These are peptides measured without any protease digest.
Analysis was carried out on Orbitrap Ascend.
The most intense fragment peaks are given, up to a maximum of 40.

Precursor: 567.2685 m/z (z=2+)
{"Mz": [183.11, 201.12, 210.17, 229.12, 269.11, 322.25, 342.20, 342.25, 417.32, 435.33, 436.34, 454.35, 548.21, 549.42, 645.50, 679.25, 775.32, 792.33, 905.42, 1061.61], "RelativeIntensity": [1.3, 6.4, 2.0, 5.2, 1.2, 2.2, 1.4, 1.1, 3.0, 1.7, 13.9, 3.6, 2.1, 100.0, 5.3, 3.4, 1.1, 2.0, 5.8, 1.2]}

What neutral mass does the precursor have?
1132.522 Da, where the mass equals 2 times (m/z − 1.00728).

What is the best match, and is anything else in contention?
{"VELLMHNDY": "99%"}

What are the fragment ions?
  548.21 y(4)
  679.25 y(5)
  792.33 y(6)
  905.42 y(7)
  229.12 b(2)
  342.20 b(3)
  201.12 a(2)

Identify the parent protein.
Importin subunit alpha-5 (KPNA1, P52294), residues 302 to 310; the same sequence is also encoded elsewhere (other genes: 2).

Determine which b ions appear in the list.
b2 and b3.